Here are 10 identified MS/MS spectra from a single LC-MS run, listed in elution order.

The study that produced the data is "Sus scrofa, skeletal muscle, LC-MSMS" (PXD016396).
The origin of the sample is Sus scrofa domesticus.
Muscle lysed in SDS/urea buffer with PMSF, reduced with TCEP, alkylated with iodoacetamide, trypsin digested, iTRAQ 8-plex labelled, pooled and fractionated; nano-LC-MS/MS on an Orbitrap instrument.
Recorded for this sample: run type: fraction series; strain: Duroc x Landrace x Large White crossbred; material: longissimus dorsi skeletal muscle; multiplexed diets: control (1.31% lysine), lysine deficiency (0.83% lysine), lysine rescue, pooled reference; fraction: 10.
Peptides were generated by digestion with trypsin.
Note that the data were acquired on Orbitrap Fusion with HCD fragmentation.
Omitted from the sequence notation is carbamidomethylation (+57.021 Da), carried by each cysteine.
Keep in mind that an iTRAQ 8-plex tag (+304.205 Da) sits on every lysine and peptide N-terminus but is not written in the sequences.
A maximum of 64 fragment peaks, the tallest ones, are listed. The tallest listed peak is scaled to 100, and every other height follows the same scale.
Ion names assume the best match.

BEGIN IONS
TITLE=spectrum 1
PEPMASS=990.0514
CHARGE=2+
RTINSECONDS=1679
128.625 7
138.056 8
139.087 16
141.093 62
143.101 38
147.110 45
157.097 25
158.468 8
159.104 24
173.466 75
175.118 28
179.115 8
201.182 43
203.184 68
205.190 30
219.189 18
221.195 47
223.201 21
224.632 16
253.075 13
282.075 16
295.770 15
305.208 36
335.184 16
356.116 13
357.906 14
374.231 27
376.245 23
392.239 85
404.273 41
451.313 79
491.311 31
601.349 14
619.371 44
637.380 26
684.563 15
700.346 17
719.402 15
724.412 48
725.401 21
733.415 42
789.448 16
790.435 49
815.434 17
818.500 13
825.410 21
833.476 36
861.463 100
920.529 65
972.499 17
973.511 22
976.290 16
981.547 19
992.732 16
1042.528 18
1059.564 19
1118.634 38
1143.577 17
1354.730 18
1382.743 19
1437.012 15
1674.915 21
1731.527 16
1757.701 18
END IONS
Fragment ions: 861.463 [b6], 392.239 [b1], 451.313 [y1], 920.529 [y6], 790.435 [b5], 724.412 [y4], 619.371 [b3], 733.415 [b4], 1118.634 [y8], 833.476 [a6], 491.311 [b2], 637.380 [y3], 1059.564 [b8], 1382.743 [b12-NH3], 981.547 [precursor-NH3²⁺], 1042.528 [b8-NH3]
Peptide: SVQNGAPTPVSGEK
Probability: 0.99
Modified residues: only the fixed ones
Theoretical neutral mass: 1978.0945 Da
Error: -3.1 ppm

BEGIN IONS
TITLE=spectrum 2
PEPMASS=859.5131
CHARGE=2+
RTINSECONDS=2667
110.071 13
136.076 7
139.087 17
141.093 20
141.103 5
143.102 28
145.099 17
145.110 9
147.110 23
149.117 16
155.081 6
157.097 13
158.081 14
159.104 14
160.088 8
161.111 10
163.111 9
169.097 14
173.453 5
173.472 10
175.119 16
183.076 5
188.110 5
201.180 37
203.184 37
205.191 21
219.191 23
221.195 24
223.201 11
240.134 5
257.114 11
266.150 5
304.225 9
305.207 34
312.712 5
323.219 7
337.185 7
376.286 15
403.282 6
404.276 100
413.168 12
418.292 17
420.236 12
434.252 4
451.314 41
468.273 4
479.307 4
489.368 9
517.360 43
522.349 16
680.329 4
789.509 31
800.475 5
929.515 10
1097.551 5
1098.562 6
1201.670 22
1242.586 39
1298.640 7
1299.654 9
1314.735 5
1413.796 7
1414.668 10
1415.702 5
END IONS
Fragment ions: 404.276 [b1], 517.360 [b2], 451.314 [y1], 305.207 [whole tag], 789.509 [y5], 1201.670 [y9], 522.349 [y2], 376.286 [a1], 929.515 [b6], 489.368 [a2], 800.475 [b5], 1314.735 [y10]
Peptide: VLPGEEPGIAK
Probability: 0.99
Modified residues: only the fixed ones
Theoretical neutral mass: 1717.0235 Da
Error: -6.9 ppm

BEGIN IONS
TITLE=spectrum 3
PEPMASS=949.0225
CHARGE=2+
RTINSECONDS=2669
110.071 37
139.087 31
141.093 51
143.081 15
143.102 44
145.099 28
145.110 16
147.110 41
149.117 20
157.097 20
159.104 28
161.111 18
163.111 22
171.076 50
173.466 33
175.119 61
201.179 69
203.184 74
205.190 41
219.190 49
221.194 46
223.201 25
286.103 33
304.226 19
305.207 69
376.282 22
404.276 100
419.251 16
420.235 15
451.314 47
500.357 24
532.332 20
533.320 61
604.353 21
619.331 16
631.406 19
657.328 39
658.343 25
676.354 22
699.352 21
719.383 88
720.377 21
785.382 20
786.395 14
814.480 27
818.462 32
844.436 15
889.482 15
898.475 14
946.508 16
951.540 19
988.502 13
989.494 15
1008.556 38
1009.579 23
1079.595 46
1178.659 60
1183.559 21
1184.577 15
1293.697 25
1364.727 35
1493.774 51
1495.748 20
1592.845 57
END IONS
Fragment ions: 404.276 [b1], 719.383 [b4], 175.119 [y1], 533.320 [b2], 1178.659 [y11], 1592.845 [b13-NH3], 1493.774 [y14], 1079.595 [y10], 1008.556 [y9], 110.071 [Imm-H], 1364.727 [y13], 818.462 [b5], 814.480 [y7], 1293.697 [y12], 500.357 [y4], 376.282 [a1], 699.352 [b11²⁺], 604.353 [b3], 951.540 [y8], 946.508 [b7], 889.482 [b6]
Peptide: VEADVAGHGQEVLIR
Probability: 0.99
Modified residues: only the fixed ones
Theoretical neutral mass: 1896.0372 Da
Error: -3.5 ppm

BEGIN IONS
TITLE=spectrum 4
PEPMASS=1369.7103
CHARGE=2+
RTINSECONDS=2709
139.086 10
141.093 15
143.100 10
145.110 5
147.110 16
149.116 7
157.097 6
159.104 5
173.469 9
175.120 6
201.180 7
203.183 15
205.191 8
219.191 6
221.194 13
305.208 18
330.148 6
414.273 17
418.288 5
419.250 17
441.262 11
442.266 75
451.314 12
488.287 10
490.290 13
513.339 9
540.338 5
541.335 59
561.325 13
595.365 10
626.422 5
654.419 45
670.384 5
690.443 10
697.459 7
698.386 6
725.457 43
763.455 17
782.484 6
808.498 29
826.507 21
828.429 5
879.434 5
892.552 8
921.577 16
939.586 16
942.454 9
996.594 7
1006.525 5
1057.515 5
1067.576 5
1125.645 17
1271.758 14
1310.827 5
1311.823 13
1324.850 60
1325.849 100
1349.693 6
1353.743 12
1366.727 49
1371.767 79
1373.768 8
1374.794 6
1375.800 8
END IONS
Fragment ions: 305.208 [whole tag], 763.455 [y5], 419.250 [b1], 561.325 [b3], 490.290 [b2], 451.314 [y1], 595.365 [y3], 942.454 [b6], 698.386 [b4], 1006.525 [y7], 670.384 [a4]
Peptide: NAAHEDGGIYSLTVENPAGSK
Probability: 0.90
Modified residues: only the fixed ones
Theoretical neutral mass: 2737.4132 Da
Error: -2.6 ppm

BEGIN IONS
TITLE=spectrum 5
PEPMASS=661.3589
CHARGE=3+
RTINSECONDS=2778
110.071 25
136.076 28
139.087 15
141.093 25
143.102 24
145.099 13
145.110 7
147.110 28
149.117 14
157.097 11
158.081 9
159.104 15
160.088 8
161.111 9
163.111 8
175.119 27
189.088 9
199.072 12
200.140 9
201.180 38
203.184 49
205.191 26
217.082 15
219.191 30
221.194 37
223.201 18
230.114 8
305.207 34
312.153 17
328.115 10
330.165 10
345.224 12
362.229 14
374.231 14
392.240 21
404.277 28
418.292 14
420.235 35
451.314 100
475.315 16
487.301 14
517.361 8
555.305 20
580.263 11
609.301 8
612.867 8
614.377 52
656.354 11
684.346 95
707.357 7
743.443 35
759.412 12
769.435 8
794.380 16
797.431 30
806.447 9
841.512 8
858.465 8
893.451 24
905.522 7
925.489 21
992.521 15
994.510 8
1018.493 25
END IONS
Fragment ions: 451.314 [y1], 684.346 [b3], 614.377 [y2], 797.431 [b4], 136.076 [Imm-Y], 392.240 [b1], 925.489 [b5], 555.305 [b2], 656.354 [a3], 994.510 [b6-H2O], 841.512 [y4], 769.435 [a4]
Peptide: SYELQSENLYK
Probability: 0.99
Modified residues: only the fixed ones
Theoretical neutral mass: 1981.0618 Da
Error: -3.5 ppm

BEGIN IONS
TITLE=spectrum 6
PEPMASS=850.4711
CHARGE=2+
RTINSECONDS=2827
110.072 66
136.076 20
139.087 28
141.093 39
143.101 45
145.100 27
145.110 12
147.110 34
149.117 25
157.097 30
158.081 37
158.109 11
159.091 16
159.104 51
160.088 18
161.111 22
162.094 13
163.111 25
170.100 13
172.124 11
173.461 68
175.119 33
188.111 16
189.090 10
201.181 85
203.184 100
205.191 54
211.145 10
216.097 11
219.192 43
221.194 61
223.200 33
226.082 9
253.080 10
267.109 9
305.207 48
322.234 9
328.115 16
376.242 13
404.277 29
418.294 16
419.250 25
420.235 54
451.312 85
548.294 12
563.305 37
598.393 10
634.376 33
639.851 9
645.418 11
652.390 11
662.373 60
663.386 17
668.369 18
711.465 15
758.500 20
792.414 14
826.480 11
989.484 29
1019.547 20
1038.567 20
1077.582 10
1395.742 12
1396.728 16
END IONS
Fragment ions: 451.312 [y1], 662.373 [b4], 563.305 [b3], 634.376 [a4], 989.484 [b7], 419.250 [b1], 1038.567 [y6], 711.465 [y3], 826.480 [y4], 598.393 [y2]
Peptide: NSGVPDDIFK
Probability: 0.99
Modified residues: only the fixed ones
Theoretical neutral mass: 1698.9402 Da
Error: -7.4 ppm

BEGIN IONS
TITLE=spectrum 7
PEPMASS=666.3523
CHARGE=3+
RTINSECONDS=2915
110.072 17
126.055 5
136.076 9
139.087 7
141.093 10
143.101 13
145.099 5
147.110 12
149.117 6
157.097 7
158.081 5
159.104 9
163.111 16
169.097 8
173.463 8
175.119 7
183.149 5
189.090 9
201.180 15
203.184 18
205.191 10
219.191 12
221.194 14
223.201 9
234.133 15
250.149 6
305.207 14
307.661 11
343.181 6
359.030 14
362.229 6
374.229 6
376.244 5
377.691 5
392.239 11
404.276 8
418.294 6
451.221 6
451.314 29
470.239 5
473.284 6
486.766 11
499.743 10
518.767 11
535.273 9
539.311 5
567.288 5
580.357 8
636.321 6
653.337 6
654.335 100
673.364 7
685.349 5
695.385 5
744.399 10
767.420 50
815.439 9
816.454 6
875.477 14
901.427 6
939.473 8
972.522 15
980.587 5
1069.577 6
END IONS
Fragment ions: 110.072 [Imm-H], 307.661 [b3²⁺], 744.399 [y8], 499.743 [b7²⁺], 535.273 [b8²⁺], 815.439 [y9], 175.119 [y1], 673.364 [y7], 473.284 [y5], 901.427 [b6], 362.229 [b1], 451.221 [b6²⁺], 250.149 [b2²⁺], 343.181 [b4²⁺], 685.349 [b4], 377.691 [b5-H2O²⁺]
Peptide: GHDASEPALAAAEAAVGR
Probability: 0.95
Modified residues: only the fixed ones
Theoretical neutral mass: 1996.0281 Da
Error: +3.5 ppm
Further peaks fit a co-eluting peptide: SFDIPPPPM[Oxidation]DEK (3+, m/z 666.35): 451.314 [y1], 539.311 [b2], 580.357 [y2], 654.335 [b3], 695.385 [y3], 767.420 [b4], 939.473 [y5]

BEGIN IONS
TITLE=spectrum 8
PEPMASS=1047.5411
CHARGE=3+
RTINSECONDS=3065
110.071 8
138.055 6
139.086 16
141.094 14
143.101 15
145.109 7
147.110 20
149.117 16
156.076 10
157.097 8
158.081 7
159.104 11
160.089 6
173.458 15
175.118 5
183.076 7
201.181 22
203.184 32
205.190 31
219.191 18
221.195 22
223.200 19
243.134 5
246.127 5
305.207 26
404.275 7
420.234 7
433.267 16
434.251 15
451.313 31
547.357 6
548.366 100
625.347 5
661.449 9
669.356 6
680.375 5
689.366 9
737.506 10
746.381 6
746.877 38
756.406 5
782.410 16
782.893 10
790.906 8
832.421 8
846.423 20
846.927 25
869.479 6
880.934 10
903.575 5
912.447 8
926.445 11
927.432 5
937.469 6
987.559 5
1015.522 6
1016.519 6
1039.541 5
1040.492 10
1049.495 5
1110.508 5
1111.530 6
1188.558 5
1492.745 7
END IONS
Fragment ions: 548.366 [y2], 746.877 [b7²⁺], 451.313 [y1], 846.927 [b9²⁺+i], 846.423 [b9²⁺], 926.445 [b10²⁺], 737.506 [b1], 1040.492 [b12²⁺], 661.449 [y3], 689.366 [b6²⁺], 1492.745 [b7], 903.575 [y5]
Peptide: KCSYTEDAQCIDGTIEIPK
Probability: 0.99
Modified residues: only the fixed ones
Theoretical neutral mass: 3139.6298 Da
Error: -9.0 ppm

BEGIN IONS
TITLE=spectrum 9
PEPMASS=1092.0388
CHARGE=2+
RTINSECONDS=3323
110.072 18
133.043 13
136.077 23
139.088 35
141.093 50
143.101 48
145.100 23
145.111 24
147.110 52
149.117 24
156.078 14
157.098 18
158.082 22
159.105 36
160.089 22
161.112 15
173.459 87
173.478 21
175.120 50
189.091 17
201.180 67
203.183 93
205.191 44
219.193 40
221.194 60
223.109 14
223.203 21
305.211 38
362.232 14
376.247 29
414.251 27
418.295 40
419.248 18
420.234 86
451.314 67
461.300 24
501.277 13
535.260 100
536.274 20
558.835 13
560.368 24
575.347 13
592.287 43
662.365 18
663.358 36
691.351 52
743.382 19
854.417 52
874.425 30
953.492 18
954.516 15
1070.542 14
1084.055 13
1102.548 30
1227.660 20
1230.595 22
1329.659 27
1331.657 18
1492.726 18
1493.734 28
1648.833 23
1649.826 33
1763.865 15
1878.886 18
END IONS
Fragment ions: 535.260 [b2], 420.234 [b1], 854.417 [b5], 691.351 [b4], 175.120 [y1], 592.287 [b3], 1649.826 [y15+i], 874.425 [y8], 1102.548 [y10], 1493.734 [y13+i], 414.251 [y4], 1329.659 [y12], 136.077 [Imm-Y], 1648.833 [y15], 1230.595 [y11], 743.382 [y7], 953.492 [b6], 1492.726 [y13], 1763.865 [y16], 501.277 [y5]
Peptide: DDGVYVQEVMQNSPAAR
Probability: 0.99
Modified residues: only the fixed ones
Theoretical neutral mass: 2182.0631 Da
Error: -0.0 ppm

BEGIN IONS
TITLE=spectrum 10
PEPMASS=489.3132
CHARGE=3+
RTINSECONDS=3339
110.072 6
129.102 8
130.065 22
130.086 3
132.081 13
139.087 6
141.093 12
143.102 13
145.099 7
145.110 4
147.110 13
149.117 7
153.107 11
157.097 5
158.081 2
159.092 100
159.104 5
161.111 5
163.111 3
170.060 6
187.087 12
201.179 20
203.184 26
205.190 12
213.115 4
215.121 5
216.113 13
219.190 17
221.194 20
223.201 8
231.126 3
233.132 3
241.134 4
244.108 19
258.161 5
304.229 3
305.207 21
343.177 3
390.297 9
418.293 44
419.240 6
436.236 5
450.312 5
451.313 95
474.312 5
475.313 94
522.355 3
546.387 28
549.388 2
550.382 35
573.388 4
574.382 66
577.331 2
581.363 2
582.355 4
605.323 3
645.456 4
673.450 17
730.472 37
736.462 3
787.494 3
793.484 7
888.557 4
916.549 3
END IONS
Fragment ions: 159.092 [Imm-W], 451.313 [y1], 475.313 [b2], 574.382 [b3], 418.293 [b1], 730.472 [b5], 550.382 [y2], 546.387 [a3], 244.108 [internal-GW], 673.450 [b4], 216.113 [internal-GW-CO], 390.297 [a1], 129.102 [internal-GV-CO], 793.484 [y4], 157.097 [internal-GV], 888.557 [a6], 645.456 [a4], 736.462 [y3], 916.549 [b6]
Peptide: IGVVGWVK
Probability: 0.99
Modified residues: only the fixed ones
Theoretical neutral mass: 1464.9278 Da
Error: -6.8 ppm